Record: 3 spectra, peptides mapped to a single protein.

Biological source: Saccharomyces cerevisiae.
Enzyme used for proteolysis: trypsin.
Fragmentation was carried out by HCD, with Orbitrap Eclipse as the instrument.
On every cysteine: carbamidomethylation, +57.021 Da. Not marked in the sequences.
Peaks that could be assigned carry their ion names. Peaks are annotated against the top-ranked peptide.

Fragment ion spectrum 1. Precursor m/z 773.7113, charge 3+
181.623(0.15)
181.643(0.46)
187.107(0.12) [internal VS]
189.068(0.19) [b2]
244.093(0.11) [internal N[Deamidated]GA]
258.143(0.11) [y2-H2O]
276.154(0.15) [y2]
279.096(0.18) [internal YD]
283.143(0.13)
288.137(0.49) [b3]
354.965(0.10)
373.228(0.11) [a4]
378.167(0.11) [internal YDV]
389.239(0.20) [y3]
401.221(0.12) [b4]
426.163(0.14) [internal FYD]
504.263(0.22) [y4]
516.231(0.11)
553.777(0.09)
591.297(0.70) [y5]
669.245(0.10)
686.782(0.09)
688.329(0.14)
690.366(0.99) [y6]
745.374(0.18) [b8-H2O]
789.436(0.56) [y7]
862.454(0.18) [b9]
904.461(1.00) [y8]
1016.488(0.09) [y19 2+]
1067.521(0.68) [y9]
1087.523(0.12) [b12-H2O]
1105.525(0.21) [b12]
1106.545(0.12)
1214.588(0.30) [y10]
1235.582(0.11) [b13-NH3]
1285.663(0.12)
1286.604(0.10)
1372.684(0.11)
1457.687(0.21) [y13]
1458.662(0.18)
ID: MGVIFGTGVN[Deamidated]GAFYDVVSDIEK [90%]

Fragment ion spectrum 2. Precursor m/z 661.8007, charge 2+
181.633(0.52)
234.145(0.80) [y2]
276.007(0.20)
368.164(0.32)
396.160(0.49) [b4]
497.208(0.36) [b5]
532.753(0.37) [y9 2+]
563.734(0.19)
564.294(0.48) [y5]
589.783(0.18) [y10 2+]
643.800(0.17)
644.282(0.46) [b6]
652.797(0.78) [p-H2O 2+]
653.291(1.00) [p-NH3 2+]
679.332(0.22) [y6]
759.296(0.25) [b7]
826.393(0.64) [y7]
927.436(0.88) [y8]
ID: SGNHTFDTTQSK [99%]

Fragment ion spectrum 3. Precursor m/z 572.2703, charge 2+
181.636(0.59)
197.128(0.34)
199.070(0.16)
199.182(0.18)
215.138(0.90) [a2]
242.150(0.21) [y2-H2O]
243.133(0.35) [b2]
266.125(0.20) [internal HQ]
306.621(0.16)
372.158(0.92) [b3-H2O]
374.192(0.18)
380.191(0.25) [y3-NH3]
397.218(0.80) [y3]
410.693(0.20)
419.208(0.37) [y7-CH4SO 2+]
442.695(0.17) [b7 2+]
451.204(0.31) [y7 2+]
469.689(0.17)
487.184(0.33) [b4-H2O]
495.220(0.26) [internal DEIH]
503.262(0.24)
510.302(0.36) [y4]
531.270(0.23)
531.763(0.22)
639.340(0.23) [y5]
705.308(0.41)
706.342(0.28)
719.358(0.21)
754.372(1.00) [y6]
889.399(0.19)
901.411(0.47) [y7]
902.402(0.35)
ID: ELM[Oxidation]DEIHQL [99%]

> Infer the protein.
Hexokinase-1 (HXK1, P04806).

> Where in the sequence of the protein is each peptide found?
ELMDEIHQL (22-30), SGNHTFDTTQSK (100-111), MGVIFGTGVNGAFYDVVSDIEK (228-249).

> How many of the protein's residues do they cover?
The peptides cover 43 of the 485 residues, i.e. 9%.